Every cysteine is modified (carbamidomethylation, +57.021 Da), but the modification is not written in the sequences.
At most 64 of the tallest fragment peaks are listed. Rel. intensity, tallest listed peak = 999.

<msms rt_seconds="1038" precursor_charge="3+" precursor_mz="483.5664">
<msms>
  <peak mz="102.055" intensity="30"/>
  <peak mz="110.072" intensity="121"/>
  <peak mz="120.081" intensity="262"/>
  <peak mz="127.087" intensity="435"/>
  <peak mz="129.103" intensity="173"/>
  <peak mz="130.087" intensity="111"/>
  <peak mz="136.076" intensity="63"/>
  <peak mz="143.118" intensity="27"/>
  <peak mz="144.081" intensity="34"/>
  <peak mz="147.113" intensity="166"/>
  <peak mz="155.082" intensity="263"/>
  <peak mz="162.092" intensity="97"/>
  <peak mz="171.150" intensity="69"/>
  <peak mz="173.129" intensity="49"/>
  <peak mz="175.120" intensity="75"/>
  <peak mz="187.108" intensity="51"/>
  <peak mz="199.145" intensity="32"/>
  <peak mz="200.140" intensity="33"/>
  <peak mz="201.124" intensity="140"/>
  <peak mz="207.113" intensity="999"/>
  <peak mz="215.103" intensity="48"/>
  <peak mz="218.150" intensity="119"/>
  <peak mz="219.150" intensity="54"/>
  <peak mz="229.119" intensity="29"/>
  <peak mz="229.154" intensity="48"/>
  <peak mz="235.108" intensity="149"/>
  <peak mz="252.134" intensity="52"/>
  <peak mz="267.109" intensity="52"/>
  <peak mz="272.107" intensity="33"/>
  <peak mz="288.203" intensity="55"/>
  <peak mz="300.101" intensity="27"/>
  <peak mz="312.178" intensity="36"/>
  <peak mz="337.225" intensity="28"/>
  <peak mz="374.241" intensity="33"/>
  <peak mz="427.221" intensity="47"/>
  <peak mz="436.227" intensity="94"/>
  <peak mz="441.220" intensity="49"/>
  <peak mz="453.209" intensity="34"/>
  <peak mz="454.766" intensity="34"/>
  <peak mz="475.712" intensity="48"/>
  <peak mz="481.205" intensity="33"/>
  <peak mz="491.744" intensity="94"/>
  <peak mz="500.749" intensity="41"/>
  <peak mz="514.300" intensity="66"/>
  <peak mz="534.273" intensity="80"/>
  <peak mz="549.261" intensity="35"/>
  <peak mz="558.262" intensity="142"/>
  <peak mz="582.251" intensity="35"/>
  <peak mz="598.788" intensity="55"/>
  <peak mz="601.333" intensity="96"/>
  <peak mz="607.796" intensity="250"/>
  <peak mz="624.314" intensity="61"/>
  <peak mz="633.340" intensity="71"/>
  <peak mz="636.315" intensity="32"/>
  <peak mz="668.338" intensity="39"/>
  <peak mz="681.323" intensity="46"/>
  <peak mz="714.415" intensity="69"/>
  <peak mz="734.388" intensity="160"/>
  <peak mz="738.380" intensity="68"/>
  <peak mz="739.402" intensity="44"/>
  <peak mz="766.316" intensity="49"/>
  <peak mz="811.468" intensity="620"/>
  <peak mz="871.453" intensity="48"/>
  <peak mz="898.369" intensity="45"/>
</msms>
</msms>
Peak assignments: 102.055 (imm(E)), 110.072 (imm(H)), 120.081 (imm(F)), 129.103 (y1-H2O), 130.087 (y1-NH3), 147.113 (y1), 187.108 (internal VD-CO), 200.140 (y2-H2O), 201.124 (y2-NH3), 207.113 (a2), 215.103 (internal VD), 218.150 (y2), 235.108 (b2), 267.109 (internal EH), 374.241 (y4), 427.221 (y8-H2O++), 436.227 (y8++), 481.205 (internal VDEH), 491.744 (y9-H2O++), 500.749 (y9++), 534.273 (y5), 549.261 (y10-H2O++), 558.262 (y10++), 598.788 (y11-H2O++), 607.796 (y11++), 633.340 (y6), 734.388 (y7), 871.453 (y8)
Best hit: SFVDEHTVCGVAK
Assignment confidence: secure, 99%
Could also be: -
Formula: C62H97N17O21S
Precursor mass error: +0.6 ppm
Backbone bonds with an ion: 10 of 12
From protein: Thioredoxin reductase 2, mitochondrial (TXNRD2, Q9NNW7)
Residues: 160-172
Protein's organism: Homo sapiens
Neutral mass: 1447.677 Da
Order not fixed by the main ion series: S1-F2, G10-V11

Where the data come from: Sample: Homo sapiens. Sample details: run type: fraction series; strain: Hep3B; material: cells; health: hepatocellular carcinoma; method: Q Exactive, data-dependent LC-MS/MS; fraction: fraction 24. Fragmentation technique: HCD.